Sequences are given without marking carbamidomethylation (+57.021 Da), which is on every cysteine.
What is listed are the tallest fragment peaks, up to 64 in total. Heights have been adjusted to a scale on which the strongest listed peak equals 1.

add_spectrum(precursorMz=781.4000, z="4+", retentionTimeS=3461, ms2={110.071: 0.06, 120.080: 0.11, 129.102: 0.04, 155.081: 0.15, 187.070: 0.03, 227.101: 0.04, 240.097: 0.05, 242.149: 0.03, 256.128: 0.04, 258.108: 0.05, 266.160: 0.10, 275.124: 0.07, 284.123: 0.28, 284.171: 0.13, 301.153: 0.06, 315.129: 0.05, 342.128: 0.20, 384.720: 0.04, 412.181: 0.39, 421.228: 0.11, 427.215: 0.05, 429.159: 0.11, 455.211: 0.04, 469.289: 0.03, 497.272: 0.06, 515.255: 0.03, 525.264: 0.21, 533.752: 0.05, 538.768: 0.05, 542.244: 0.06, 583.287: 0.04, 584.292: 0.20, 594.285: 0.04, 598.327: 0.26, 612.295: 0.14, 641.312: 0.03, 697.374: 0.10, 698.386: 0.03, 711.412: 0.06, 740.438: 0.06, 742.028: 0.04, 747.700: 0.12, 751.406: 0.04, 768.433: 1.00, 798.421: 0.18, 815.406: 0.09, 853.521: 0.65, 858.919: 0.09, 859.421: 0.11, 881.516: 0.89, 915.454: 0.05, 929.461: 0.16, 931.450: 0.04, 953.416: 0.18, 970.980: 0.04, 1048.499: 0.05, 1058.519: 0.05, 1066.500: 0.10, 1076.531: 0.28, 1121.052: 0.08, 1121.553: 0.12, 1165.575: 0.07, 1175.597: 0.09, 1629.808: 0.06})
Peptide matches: {"RLQAELGIPGEQ[Deamidated]ISPEDIVFMTIYHHK": "80%", "RLQAELGIPGEQISPEDIVFMTIYHHK at M+1": "20%"}
The extra dalton could be deamidation or an isotope peak.
Protein match: Isopentenyl-diphosphate delta-isomerase 2 (IDI2, Q9BXS1)
Position in protein: 111-137
Taxon: Homo sapiens
What each peak is, taking the likeliest candidate: {"y2": 284.171, "y3": 421.228, "y4": 584.292, "y5": 697.374, "y6": 798.421, "y7": 929.461, "y8": 1076.531, "y8^2+": 538.768, "y9": 1175.597, "y13": 1629.808, "y13^2+": 815.406, "y14^2+": 858.919, "y15^2+": 915.454, "b4": 469.289, "b5": 598.327, "b6": 711.412, "b7": 768.433, "b7^2+": 384.720, "b8": 881.516, "y1-18": 129.102, "y2-18": 266.160, "y8-18": 1058.519, "y16-18^2+": 970.980, "b7-17": 751.406, "a7": 740.438, "a8": 853.521, "int PG": 155.081, "int GE": 187.070, "int PE": 227.101, "int LQ": 242.149, "int HH": 275.124, "int PGE": 284.123, "int PED": 342.128, "int Q[Deamidated]ISP": 427.215, "int SPED": 429.159, "int PEDI": 455.211, "int TIYH": 515.255, "imm. H": 110.071, "imm. F": 120.080, "y14^2+ isotope": 859.421}

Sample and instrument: The biological material was derived from Homo sapiens. Digested with trypsin. Spectra were acquired by HCD fragmentation.